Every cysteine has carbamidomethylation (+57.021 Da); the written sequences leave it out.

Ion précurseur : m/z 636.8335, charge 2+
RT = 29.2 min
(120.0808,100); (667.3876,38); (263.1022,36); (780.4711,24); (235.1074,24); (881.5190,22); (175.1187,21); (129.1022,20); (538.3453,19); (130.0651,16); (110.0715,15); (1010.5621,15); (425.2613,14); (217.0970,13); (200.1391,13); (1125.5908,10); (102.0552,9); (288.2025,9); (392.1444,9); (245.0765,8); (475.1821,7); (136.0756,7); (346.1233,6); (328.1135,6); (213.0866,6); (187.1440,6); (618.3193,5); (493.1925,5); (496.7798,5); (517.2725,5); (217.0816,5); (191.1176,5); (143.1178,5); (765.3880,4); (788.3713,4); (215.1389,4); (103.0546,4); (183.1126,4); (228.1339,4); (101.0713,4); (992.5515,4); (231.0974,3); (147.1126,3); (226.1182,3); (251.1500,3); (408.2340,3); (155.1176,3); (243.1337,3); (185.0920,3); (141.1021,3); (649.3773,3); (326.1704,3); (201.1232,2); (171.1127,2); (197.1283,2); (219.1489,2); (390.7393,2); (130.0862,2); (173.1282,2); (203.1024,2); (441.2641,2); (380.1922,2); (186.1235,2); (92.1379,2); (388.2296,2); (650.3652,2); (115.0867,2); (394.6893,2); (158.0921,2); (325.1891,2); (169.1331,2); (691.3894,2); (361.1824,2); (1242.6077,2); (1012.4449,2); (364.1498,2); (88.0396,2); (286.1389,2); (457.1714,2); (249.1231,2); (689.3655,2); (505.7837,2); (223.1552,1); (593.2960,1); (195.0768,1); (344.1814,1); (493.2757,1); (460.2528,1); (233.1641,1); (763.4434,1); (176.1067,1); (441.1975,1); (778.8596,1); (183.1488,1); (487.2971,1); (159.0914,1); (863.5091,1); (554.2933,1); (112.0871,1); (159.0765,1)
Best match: FDETIELHIR
Estimated probability: 0.99
Competing matches: none found
PTMs: none | Molecular formula: C57H89N15O18 | Matched intensity: 73% | Bonds covered: 9 of 9 | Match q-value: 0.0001
What each peak is:
| m/z | ion |
|---|---|
| 88.0396 | imm. D |
| 102.0552 | imm. E |
| 110.0715 | imm. H |
| 112.0871 | imm. R-NH3 |
| 120.0808 | imm. F |
| 158.0921 | y1-NH3 |
| 175.1187 | y1 |
| 187.1440 | TI-CO internal |
| 197.1283 | TI-H2O internal |
| 203.1024 | ET-CO internal |
| 213.0866 | ET-H2O internal |
| 215.1389 | TI internal |
| 217.0816 | DE-CO internal |
| 223.1552 | LH-CO internal |
| 231.0974 | ET internal |
| 235.1074 | a2 |
| 243.1337 | IE internal |
| 245.0765 | DE internal |
| 251.1500 | LH internal |
| 263.1022 | b2 |
| 288.2025 | y2 |
| 325.1891 | y5-H2O^2 |
| 326.1704 | ETI-H2O internal |
| 328.1135 | DET-H2O internal |
| 344.1814 | ETI internal |
| 346.1233 | DET internal |
| 364.1498 | a3 |
| 380.1922 | ELH internal |
| 390.7393 | y6^2 |
| 392.1444 | b3 |
| 408.2340 | y3-NH3 |
| 425.2613 | y3 |
| 441.2641 | y7^2 |
| 475.1821 | b4-H2O |
| 493.1925 | b4 |
| 493.2757 | IELH internal |
| 496.7798 | y8-H2O^2 |
| 505.7837 | y8^2 |
| 538.3453 | y4 |
| 554.2933 | y9-H2O^2 |
| 649.3773 | y5-H2O |
| 650.3652 | y5-NH3 |
| 667.3876 | y5 |
| 763.4434 | y6-NH3 |
| 780.4711 | y6 |
| 863.5091 | y7-H2O |
| 881.5190 | y7 |
| 992.5515 | y8-H2O |
| 1010.5621 | y8 |
| 1125.5908 | y9 |

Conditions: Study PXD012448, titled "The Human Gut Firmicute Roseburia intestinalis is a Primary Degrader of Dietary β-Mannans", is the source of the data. organism=Roseburia intestinalis L1-82. Recorded for this sample: strain: L1-82; genome: PRJNA30005; medium: YCFA with 0.5% glucose; time: mid-exponential phase. enzyme=trypsin. Fragmentation: HCD; instrument: Q Exactive.